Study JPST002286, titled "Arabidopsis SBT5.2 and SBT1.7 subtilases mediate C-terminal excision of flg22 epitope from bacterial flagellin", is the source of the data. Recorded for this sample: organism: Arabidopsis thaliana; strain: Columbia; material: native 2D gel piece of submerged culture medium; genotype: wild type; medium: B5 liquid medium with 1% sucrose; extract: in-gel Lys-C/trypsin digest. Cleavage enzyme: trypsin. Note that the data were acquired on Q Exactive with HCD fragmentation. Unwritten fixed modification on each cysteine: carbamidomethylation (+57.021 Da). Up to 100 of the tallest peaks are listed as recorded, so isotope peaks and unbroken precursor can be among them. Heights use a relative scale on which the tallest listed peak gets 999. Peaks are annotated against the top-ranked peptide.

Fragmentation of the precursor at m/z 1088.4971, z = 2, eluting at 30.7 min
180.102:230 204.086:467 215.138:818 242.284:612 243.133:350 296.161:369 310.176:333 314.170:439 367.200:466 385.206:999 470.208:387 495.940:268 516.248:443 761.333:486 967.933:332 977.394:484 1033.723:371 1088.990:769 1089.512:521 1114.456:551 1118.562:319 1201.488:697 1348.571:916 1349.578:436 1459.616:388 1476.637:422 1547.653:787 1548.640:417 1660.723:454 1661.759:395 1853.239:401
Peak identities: 310.18 y2+, 470.21 y3+, 761.33 y6+, 977.39 y8+, 1114.46 y9+, 1201.49 y10+, 1348.57 y11+, 1476.64 y12+, 1547.65 y13+, 1660.72 y14+, 243.13 b2+, 314.17 b3+, 385.21 b4+, 516.25 b5+, 1459.62 y12-NH3+, 296.16 b3-H2O+, 367.20 b4-H2O+, 215.14 a2+, 1349.58 y11+ isotope
Top hit: EIAAMLAQFSHESGSFCYK (0.99)
PTMs: only the fixed ones; Calculated mass: 2174.9765 Da; Mass error: +1.4 ppm; Backbone bonds with an ion: 13 of 18